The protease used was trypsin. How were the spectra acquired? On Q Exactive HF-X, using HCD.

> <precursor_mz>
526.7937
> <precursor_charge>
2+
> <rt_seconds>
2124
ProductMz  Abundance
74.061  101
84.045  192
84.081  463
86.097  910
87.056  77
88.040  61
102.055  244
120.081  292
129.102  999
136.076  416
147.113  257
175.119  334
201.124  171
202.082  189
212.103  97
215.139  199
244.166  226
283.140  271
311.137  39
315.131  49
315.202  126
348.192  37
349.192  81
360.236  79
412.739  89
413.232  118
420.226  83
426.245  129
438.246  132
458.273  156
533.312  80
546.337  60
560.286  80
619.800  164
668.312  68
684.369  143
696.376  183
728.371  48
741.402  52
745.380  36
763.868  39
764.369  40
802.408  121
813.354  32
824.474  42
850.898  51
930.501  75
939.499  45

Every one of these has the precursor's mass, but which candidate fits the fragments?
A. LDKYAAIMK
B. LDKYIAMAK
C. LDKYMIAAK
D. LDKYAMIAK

B (LDKYIAMAK).

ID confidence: 99%
Assignments: 84.081 = immonium K-NH3 | 86.097 = immonium L/I | 88.040 = immonium D | 129.102 = y1-H2O | 136.076 = immonium Y | 147.113 = y1 | 201.124 = a2 | 348.192 = int. YIA | 349.192 = y3 | 412.739 = y7²⁺ | 420.226 = y4 | 533.312 = y5 | 696.376 = y6 | 824.474 = y7 | 939.499 = y8